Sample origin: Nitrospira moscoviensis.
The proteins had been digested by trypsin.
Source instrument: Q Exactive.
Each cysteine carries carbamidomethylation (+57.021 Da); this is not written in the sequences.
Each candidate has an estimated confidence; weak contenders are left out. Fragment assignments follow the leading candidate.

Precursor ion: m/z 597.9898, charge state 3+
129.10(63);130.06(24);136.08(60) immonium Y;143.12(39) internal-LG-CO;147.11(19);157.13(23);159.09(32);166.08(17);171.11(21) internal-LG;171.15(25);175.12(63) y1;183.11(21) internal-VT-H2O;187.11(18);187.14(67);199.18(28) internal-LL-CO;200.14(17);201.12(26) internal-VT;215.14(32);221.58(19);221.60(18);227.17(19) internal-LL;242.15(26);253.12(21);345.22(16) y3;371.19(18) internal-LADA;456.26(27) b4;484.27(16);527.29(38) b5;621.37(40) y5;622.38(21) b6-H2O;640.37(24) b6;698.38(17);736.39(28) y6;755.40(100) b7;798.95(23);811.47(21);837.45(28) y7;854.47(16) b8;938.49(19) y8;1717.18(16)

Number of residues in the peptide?
16 residues long.

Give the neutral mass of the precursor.
Using (m/z − 1.00728) × 3, the mass is 1790.948 Da.

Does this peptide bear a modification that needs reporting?
No.

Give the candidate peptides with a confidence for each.
  RLADALDVTTDYLLGR: almost certain

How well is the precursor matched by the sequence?
The error is -2.8 ppm relative to the theoretical m/z of 597.9915.